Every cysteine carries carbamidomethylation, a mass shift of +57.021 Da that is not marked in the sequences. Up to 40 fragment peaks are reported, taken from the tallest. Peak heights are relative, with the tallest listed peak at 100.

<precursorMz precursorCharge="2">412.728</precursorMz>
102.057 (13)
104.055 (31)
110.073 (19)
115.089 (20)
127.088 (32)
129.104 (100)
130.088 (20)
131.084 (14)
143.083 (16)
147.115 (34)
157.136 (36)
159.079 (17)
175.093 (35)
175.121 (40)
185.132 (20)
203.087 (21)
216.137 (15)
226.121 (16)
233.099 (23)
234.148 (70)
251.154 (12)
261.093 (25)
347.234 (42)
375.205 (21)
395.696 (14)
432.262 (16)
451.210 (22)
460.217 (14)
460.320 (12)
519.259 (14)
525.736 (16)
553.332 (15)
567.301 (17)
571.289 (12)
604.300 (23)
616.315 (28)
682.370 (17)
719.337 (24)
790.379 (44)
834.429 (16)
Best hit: not identified

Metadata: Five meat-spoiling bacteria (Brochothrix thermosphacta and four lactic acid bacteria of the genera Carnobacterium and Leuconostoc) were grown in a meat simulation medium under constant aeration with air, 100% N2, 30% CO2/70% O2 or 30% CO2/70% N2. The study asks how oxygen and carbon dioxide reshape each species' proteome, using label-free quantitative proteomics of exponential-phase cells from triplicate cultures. The sample: material: bacterial cells; medium: meat simulation medium; time: exponential growth phase. enzyme=trypsin. Fragmentation: HCD; instrument: Q Exactive HF-X.